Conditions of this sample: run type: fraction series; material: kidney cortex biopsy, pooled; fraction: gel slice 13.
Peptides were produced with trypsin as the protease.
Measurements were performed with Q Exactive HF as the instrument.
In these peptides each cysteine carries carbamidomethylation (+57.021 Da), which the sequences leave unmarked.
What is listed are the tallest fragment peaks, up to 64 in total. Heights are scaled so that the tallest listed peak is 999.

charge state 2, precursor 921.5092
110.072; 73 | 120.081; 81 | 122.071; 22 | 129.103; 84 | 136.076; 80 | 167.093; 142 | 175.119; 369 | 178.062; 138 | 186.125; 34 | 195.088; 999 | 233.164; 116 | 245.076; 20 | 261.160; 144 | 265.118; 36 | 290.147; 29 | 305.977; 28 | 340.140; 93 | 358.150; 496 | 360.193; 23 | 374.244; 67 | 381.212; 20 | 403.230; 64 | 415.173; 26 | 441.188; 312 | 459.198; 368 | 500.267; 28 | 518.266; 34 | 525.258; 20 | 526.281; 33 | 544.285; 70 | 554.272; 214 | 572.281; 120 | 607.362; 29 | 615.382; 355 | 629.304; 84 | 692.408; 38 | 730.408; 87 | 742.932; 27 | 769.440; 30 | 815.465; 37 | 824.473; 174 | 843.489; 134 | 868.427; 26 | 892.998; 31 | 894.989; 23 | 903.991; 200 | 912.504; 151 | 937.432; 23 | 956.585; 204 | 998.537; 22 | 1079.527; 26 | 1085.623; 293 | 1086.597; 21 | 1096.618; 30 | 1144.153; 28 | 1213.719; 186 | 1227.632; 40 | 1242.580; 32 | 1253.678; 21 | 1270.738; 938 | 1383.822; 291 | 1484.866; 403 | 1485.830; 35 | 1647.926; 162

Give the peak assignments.
175.119 is y1 +R | 290.147 is y2 +D | 403.230 is y3 +L | 615.382 is y5 +LV | 730.408 is y6 +D | 843.489 is y7 +I | 956.585 is y8 +I | 1085.623 is y9 +E | 1213.719 is y10 +K | 607.362 is y10^2 | 1270.738 is y11 +G | 1383.822 is y12 +I | 692.408 is y12^2 | 1484.866 is y13 +T | 742.932 is y13^2 | 1647.926 is y14 +Y | 824.473 is y14^2 | 892.998 is y15^2 +H | 195.088 is b2 +GH | 358.150 is b3 +Y | 459.198 is b4 +T | 572.281 is b5 +I | 629.304 is b6 +G | 500.267 is b9^2 +KEI | 1227.632 is b11 +ID | 815.465 is y14-18^2 | 340.140 is b3-18 | 441.188 is b4-18 | 554.272 is b5-18 | 868.427 is b8-18 | 167.093 is a2 | 544.285 is a5 | 912.504 is precursor-18^2 | 186.125 is int(GK) | 265.118 is int(YT) | 110.072 is imm H | 136.076 is imm Y

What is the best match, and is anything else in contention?
GHYTIGKEIIDLVLDR (confidence 99%)

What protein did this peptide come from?
Tubulin alpha-1A chain (TUBA1A, Q71U36), residues 106 to 121; the same sequence is also encoded elsewhere (other genes: 2).

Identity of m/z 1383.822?
The ion y12 gives the peak at m/z 1383.822; it corresponds to the last 12 residues (IGKEIIDLVLDR), charge 1+.

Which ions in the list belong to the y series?
y1, y2, y3, y5, y6, y7, y8, y9, y10, y11, y12, y13, y14 and y15.